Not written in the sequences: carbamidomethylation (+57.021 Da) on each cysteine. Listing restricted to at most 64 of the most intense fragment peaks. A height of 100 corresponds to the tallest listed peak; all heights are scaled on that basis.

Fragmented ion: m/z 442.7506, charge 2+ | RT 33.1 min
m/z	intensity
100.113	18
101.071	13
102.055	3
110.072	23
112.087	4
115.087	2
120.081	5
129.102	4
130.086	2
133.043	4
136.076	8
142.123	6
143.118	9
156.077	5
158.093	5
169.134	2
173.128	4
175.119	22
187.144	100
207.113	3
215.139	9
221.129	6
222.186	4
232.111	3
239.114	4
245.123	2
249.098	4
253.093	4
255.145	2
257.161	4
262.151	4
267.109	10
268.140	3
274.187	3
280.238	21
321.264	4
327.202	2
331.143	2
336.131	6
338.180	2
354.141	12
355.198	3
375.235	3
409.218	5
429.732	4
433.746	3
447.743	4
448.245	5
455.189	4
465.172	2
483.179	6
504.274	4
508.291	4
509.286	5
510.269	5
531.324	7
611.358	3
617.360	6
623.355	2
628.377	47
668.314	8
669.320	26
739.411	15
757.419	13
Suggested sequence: Q[Ammonia-loss]RIEISR, 0.35; none of these, 0.65
Assignments: imm(E) (102.055); imm(R-NH3) (112.087); y1-NH3 (158.093); y1 (175.119); y2-NH3 (245.123); y2 (262.151); b2 (268.140); y3 (375.235); precursor-H2O^2 (433.746); y4 (504.274); b4 (510.269); y5 (617.360); b5 (623.355)

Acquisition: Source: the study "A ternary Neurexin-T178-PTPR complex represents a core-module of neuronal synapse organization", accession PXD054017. The study's record names Mus musculus and Rattus norvegicus. Proteolysis was carried out with trypsin.